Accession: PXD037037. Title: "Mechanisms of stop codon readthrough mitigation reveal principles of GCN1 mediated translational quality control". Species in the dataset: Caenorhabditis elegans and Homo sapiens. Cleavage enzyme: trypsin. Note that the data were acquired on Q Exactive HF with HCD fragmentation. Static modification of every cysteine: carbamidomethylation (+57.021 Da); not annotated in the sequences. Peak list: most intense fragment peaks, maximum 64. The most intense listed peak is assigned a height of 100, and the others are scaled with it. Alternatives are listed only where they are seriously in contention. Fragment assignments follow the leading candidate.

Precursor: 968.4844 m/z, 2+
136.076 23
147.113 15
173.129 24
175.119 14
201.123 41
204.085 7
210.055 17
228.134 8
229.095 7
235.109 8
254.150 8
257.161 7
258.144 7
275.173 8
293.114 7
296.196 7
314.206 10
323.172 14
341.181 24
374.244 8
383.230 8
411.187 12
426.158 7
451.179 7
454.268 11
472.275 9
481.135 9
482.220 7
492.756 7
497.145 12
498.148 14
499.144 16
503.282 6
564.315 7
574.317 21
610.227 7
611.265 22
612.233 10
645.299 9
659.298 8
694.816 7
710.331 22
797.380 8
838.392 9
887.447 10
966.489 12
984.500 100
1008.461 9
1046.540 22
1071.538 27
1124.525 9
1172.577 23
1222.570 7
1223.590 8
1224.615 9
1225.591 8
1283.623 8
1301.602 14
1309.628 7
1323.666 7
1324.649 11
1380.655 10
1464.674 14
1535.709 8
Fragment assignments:
mz,ion
147.113,y1
275.173,y2
374.244,y3
503.282,y4
574.317,y5
887.447,y8
984.500,y9
492.756,y9++
1071.538,y10
1172.577,y11
1301.602,y12
1464.674,y13
1535.709,y14
201.123,b2
314.206,b3
472.275,b5
257.161,y2-H2O
258.144,y2-NH3
966.489,y9-H2O
1283.623,y12-H2O
296.196,b3-H2O
383.230,b4-H2O
454.268,b5-H2O
173.129,a2
228.134,internal VQ
235.109,internal AY
293.114,internal YE
411.187,internal PPTD
451.179,internal SAYE
611.265,internal PPTDAE
136.076,imm(Y)
Proposed peptides:
1) SLISAYETSPPTDAEVQK (0.99)
Calculated mass: 1934.9473 Da
Error: +3.6 ppm
Explained intensity: 59%
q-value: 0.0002
Protein match: Cell death abnormality protein 12 (ced-12, Q8STE5)
Taxon: Caenorhabditis elegans
Measured neutral mass: 1934.954 Da
Order not shown by the fragments: S1-L2, P11-D13